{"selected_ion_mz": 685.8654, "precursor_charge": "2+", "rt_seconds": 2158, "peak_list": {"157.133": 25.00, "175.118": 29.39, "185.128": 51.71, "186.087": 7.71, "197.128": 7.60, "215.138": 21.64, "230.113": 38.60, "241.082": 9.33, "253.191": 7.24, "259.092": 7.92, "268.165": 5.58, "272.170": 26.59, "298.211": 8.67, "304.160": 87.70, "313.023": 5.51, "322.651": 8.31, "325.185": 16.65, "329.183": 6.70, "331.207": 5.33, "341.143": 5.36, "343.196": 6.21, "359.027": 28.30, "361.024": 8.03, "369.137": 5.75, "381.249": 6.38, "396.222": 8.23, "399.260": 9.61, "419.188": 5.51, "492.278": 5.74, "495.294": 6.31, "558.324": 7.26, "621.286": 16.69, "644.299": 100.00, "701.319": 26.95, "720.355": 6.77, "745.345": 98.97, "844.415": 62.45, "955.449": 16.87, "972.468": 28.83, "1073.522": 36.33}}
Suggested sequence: LALTQVTPQDER, probability 99%
Molecular formula: C58H99N17O21; Precursor mass error: -2.8 ppm; Order taken from the database: L1-A2, P8-Q9
Annotated peaks:
ion	m/z
y5	644.299
y6	745.345
y2	304.160
y7	844.415
b2	185.128
internal-TQ	230.113
y9	1073.522
y1	175.118
y8	972.468
a2	157.133
internal-LT	215.138
y8-NH3	955.449
internal-LTQ-H2O	325.185
b4	399.260
b3	298.211
internal-LT-H2O	197.128
internal-TQV	329.183
b4-H2O	381.249
internal-LTQ	343.196
y3	419.188
internal-PQD	341.143

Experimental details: This sample is of Homo sapiens origin. Fragmentation technique: HCD.